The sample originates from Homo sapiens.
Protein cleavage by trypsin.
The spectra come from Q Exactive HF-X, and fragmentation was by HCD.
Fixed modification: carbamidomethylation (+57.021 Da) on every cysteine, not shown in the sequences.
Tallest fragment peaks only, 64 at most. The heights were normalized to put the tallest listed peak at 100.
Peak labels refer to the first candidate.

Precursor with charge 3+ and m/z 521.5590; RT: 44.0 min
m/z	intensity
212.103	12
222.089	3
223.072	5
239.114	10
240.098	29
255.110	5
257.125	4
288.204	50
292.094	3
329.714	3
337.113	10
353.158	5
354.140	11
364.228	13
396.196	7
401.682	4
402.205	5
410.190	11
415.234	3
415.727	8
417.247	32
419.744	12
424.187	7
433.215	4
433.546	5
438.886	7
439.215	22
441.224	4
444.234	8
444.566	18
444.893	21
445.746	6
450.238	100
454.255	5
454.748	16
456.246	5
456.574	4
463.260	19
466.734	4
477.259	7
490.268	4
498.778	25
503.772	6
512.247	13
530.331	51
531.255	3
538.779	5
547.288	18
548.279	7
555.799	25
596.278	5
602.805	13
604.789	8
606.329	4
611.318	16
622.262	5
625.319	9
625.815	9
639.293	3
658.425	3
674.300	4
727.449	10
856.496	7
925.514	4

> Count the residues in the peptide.
The peptide is 12 residues long.

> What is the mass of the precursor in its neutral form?
By the relation M = (m/z − 1.00728) × 3, M is 1561.655 Da.

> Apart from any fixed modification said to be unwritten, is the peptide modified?
Yes, record phosphorylation on S5 and phosphorylation on S7.

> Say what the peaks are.
b2-H2O 239.11, b2-NH3 240.10, b2 257.13, y2 288.20, y5^2 329.71, b3-H2O 353.16, b3-NH3 354.14, y6-H3PO4^2 364.23, y3 417.25, y8-H3PO4^2 512.25, y4 530.33, y10-H3PO4^2 604.79, y5 658.43, y6-H3PO4 727.45, y7-H3PO4 856.50

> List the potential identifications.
{"QQNAS(+79.97)ES(+79.97)KLELR": "confident, 99%"}

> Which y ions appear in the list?
y2, y3, y4 and y5.